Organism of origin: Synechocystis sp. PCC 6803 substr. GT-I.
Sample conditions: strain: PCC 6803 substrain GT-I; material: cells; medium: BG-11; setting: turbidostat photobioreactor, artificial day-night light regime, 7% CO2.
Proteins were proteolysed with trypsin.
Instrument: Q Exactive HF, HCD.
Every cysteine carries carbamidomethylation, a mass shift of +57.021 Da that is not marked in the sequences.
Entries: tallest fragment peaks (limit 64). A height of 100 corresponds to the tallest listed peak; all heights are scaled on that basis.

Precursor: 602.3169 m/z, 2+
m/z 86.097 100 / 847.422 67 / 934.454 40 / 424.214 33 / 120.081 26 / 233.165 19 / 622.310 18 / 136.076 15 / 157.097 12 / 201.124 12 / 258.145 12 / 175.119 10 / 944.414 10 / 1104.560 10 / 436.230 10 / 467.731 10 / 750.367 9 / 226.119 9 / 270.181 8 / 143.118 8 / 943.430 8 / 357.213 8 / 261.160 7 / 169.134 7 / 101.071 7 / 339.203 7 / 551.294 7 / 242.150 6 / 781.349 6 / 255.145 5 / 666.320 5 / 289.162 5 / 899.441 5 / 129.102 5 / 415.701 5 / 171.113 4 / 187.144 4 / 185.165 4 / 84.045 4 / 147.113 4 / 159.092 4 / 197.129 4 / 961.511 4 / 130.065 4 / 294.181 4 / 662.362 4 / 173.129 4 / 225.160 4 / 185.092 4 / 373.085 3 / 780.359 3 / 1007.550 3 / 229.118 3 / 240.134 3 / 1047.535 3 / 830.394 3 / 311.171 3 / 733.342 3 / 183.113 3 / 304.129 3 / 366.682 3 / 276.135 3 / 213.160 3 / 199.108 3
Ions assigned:
| m/z | ion |
|---|---|
| 175.119 | y1 |
| 289.162 | y2 |
| 436.230 | y3 |
| 622.310 | y4 |
| 750.367 | y5 |
| 847.422 | y6 |
| 424.214 | y6++ |
| 934.454 | y7 |
| 467.731 | y7++ |
| 1047.535 | y8 |
| 1104.560 | y9 |
| 157.097 | b2 |
| 270.181 | b3 |
| 357.213 | b4 |
| 733.342 | y5-NH3 |
| 830.394 | y6-NH3 |
| 415.701 | y6-NH3++ |
| 339.203 | b4-H2O |
| 129.102 | a2 |
| 143.118 | GI-CO internal |
| 171.113 | GI internal |
| 173.129 | IS-CO internal |
| 183.113 | IS-H2O internal |
| 185.092 | SP internal |
| 201.124 | IS internal |
| 226.119 | PQ internal |
| 240.134 | GIS-H2O internal |
| 258.145 | GIS internal |
| 84.045 | immonium Q-NH3 |
| 86.097 | immonium L/I |
| 101.071 | immonium Q |
| 120.081 | immonium F |
| 159.092 | immonium W |
Peptide: VGISPQWFNR
Reliability: very strong
Modifications: none | Error: -0.3 ppm | Matched intensity: 74% | Bond coverage: 9 of 9 | Protein's organism: Synechocystis sp.